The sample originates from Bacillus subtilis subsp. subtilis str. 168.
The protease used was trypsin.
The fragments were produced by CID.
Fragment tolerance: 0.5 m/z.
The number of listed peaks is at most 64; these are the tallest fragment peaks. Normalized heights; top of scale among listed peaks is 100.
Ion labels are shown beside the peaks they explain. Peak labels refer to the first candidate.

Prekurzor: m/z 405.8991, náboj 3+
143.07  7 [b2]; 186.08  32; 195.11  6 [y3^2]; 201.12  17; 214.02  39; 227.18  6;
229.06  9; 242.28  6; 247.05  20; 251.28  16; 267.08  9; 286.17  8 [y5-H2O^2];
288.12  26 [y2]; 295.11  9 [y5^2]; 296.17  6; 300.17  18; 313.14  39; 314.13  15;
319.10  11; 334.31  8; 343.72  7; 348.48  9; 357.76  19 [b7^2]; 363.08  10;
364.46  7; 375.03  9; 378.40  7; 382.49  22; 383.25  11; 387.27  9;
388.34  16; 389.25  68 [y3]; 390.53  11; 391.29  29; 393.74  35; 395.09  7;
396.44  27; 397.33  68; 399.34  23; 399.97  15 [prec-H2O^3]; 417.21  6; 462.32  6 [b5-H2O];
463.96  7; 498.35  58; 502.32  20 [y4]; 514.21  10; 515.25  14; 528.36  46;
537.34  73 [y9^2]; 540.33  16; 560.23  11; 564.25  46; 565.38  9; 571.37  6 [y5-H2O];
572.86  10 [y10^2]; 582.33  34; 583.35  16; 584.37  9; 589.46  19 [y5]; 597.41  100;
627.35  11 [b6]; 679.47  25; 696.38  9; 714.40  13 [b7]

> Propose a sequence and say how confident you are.
AALHSFSLTLR [99%]

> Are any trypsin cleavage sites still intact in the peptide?
Zero missed sites.